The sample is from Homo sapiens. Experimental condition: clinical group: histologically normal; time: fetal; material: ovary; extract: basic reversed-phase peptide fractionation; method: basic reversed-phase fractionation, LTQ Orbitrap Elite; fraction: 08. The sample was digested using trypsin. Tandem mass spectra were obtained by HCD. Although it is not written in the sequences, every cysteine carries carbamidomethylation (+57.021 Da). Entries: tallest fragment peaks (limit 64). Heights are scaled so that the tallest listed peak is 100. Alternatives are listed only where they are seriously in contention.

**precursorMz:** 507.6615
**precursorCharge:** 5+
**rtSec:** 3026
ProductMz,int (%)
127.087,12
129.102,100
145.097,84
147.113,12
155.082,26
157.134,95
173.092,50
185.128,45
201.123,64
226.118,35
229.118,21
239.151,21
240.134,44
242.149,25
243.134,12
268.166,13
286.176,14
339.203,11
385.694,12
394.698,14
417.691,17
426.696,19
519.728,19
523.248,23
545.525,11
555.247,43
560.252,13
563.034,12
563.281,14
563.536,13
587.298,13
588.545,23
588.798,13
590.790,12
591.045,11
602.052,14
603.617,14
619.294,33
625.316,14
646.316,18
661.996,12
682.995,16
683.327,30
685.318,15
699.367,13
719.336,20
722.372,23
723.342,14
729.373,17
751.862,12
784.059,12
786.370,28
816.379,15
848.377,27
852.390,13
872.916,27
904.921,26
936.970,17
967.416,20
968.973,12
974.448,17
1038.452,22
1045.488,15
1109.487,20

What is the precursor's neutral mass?
2533.271 Da. Working: subtract the proton mass 1.00728 from the m/z, then multiply by 5.

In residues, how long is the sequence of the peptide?
The peptide is 23 residues long.

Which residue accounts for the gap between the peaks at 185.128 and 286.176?
The observed gap, 101.048, agrees with the residue mass of threonine (T), 101.048.

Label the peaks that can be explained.
147.113 is y1 +K, 723.342 is y6, 852.390 is y7 +E, 426.696 is y7²⁺, 967.416 is y8 +D, 1038.452 is y9 +A, 519.728 is y9²⁺, 1109.487 is y10 +A, 555.247 is y10²⁺, 619.294 is y11²⁺ +K, 719.336 is y13²⁺ +AE, 848.377 is y15²⁺ +EE, 904.921 is y16²⁺ +L, 603.617 is y16³⁺, 968.973 is y17²⁺ +K, 646.316 is y17³⁺, 784.059 is y21³⁺, 185.128 is b2 +LA, 286.176 is b3 +T, 129.102 is y1-H2O, 394.698 is y7-CH4SO²⁺, 417.691 is y7-H2O²⁺, 974.448 is y9-CH4SO, 1045.488 is y10-CH4SO, 523.248 is y10-CH4SO²⁺, 587.298 is y11-CH4SO²⁺, 816.379 is y15-CH4SO²⁺, 872.916 is y16-CH4SO²⁺, 936.970 is y17-CH4SO²⁺, 268.166 is b3-H2O, 339.203 is b4-H2O, 157.134 is a2

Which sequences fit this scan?
LATALQKLEEAEKAADESERGM[Oxidation]K
Est. probability: 0.99
Could also be: n/a

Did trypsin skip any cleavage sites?
3, on the C-terminal side of K7, K13 and R20.